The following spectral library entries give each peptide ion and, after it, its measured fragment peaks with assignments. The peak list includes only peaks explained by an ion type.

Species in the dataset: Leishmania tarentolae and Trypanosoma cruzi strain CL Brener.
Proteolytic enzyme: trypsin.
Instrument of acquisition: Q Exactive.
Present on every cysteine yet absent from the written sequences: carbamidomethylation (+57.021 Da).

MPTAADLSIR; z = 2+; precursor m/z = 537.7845
<peaks>
1) 86.0972; 14 = immonium L/I
2) 104.0534; 100 = immonium M
3) 145.0973; 11 = TA-CO internal
4) 171.1132; 26 = PT-CO internal
5) 173.0927; 9 = TA internal
6) 175.1195; 17 = y1+
7) 181.0977; 25 = PT-H2O internal
8) 199.1084; 22 = PT internal
9) 201.1058; 20 = a2+
10) 229.1006; 11 = b2+
11) 252.1343; 12 = PTA-H2O internal
12) 270.1449; 9 = PTA internal
13) 330.1483; 18 = b3+
14) 341.1806; 5 = PTAA internal
15) 375.2362; 12 = y3+
16) 414.7299; 5 = y8-H2O++
17) 472.2653; 80 = y9++
18) 488.3203; 50 = y4+
19) 603.3473; 26 = y5+
20) 674.3837; 52 = y6+
21) 745.4223; 77 = y7+
22) 828.4556; 4 = y8-H2O+
23) 846.4700; 87 = y8+
24) 943.5244; 36 = y9+
</peaks>
Estimated confidence: 99%

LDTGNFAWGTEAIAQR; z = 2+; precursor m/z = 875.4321
<peaks>
1) 172.0724; 3 = GN internal
2) 175.1190; 4 = y1+
3) 229.1183; 5 = b2+
4) 273.1190; 12 = TGN internal
5) 303.1807; 3 = y2+
6) 330.1718; 4 = b3+
7) 374.2162; 18 = y3+
8) 420.1878; 4 = TGNF internal
9) 484.2030; 16 = b5-NH3+
10) 558.3386; 11 = y5+
11) 648.3010; 4 = b6+
12) 687.3777; 12 = y6+
13) 701.3165; 4 = b7-H2O+
14) 719.3477; 4 = b7+
15) 788.4272; 7 = y7+
16) 845.4496; 87 = y8+
17) 905.4119; 4 = b8+
18) 1031.5315; 100 = y9+
19) 1102.5660; 81 = y10+
20) 1249.6298; 27 = y11+
21) 1363.6896; 5 = y12+
22) 1420.7217; 6 = y13+
</peaks>
Estimated confidence: 99%

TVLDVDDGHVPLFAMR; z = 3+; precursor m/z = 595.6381
<peaks>
1) 173.1286; 100 = a2+
2) 175.1197; 5 = y1+
3) 201.1235; 34 = b2+
4) 229.1172; 5 = LD internal
5) 294.1561; 2 = GHV internal
6) 377.1967; 3 = y3+
7) 425.1438; 6 = DDGH internal
8) 629.3083; 6 = y11++
9) 678.8413; 10 = y12++
10) 734.4028; 85 = y6+
11) 736.3635; 11 = y13++
12) 792.8970; 23 = y14++
13) 833.4775; 16 = y7+
14) 970.5296; 5 = y8+
15) 1027.5509; 7 = y9+
16) 1142.5828; 3 = y10+
17) 1257.6104; 5 = y11+
</peaks>
Estimated confidence: 99%

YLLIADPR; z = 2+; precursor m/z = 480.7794
<peaks>
1) 70.0661; 2 = immonium P
2) 86.0971; 18 = immonium L/I
3) 136.0760; 37 = immonium Y
4) 175.1193; 4 = y1+
5) 199.1811; 8 = LL-CO internal
6) 227.1758; 4 = LL internal
7) 249.1602; 41 = a2+
8) 254.1618; 1 = y2-H2O+
9) 255.1455; 3 = y2-NH3+
10) 272.1723; 100 = y2+
11) 277.1552; 27 = b2+
12) 390.2393; 5 = b3+
13) 413.2414; 1 = LIAD internal
14) 458.2368; 4 = y4+
15) 571.3212; 8 = y5+
16) 684.4056; 14 = y6+
17) 797.4838; 1 = y7+
</peaks>
Estimated confidence: 99%

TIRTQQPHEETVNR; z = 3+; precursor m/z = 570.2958
<peaks>
1) 175.1193; 12 = y1+
2) 187.1449; 43 = a2+
3) 481.7668; 18 = b8++
4) 489.2788; 35 = y4+
5) 546.2822; 16 = b9++
6) 564.2922; 14 = prec-H2O+++
7) 564.6254; 50 = prec-NH3+++
8) 618.3228; 51 = y5+
9) 661.3296; 15 = b11++
10) 700.4146; 19 = a6+
11) 728.4028; 83 = b6+
12) 739.3601; 13 = y12-NH3++
13) 747.3677; 100 = y6+
14) 884.4304; 19 = y7+
15) 981.4827; 19 = y8+
</peaks>
Estimated confidence: 99%

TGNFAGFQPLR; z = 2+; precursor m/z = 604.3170
<peaks>
1) 86.0978; 6 = immonium L/I
2) 87.0565; 34 = immonium N
3) 120.0817; 5 = immonium F
4) 131.0823; 4 = a2+
5) 159.0777; 18 = b2+
6) 175.1205; 16 = y1+
7) 273.1214; 36 = b3+
8) 368.2324; 6 = y3-NH3+
9) 385.2596; 36 = y3+
10) 392.1964; 5 = a4+
11) 420.1905; 4 = b4+
12) 474.1969; 4 = b5-NH3+
13) 513.3172; 16 = y4+
14) 660.3855; 14 = y5+
15) 717.4095; 100 = y6+
16) 788.4471; 91 = y7+
17) 935.5109; 33 = y8+
</peaks>
Estimated confidence: 99%